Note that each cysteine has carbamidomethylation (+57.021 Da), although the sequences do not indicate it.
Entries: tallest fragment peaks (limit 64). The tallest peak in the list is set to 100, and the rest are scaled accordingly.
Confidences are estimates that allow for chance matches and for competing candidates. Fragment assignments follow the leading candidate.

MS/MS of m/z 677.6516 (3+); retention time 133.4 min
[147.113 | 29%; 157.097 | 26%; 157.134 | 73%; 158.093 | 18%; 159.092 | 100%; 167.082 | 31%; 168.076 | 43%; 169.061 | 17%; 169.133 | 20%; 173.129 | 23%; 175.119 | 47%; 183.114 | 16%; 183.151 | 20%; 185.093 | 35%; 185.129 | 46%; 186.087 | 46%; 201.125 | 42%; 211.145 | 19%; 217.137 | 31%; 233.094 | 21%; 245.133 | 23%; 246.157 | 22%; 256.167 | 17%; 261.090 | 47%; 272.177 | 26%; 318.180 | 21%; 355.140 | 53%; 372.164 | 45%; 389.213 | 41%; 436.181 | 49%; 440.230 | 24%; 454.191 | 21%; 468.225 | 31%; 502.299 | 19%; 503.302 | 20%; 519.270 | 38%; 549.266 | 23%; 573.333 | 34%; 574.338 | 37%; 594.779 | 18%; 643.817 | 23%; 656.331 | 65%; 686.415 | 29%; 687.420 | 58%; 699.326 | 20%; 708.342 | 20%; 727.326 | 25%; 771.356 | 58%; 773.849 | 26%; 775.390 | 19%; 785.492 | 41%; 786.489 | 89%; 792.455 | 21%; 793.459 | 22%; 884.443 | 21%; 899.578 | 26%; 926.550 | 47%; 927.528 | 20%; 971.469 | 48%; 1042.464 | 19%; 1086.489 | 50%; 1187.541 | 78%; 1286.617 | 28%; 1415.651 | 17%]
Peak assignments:
y1	175.12
y2	246.16
y4	519.27
y5	656.33
y6	771.36
y7	884.44
y8	971.47
y9	1086.49
y10	1187.54
y11	1286.62
y11^2	643.82
y12	1415.65
y12^2	708.34
y13^2	773.85
b2	186.09
b3	372.16
y12-H2O^2	699.33
b2-H2O	168.08
b2-NH3	169.06
b3-NH3	355.14
b4-NH3	468.23
b6-H2O	727.33
b9-H2O	1042.46
a2	158.09
IA-CO internal	157.13
VT-CO internal	173.13
VT-H2O internal	183.11
IA internal	185.13
VT internal	201.13
LM-CO internal	217.14
ME-CO internal	233.09
LM internal	245.13
ME internal	261.09
W immonium	159.09
Proposed sequence: QGWLMEVTDSLDHCIAR - almost certain, 99%
Modified residues: only the fixed ones | Matched intensity: 59% | Backbone bonds with an ion: 14 of 16 | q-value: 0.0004 | Protein: Urocanate hydratase (Uroc1, D3ZIC2) | Measured neutral mass: 2029.933 Da | Order taken from the database: Q1-G2, C14-I15

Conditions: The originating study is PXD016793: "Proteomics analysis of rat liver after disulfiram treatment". Sample species: Rattus norvegicus. Experimental condition: strain: Sprague-Dawley; material: liver; treatment: none (standard diet alone); dose: 0 mg/kg body weight; medium: standard diet; time: 12 weeks. Digestion of the proteins employed trypsin. Instrument = Q Exactive; fragmentation = HCD.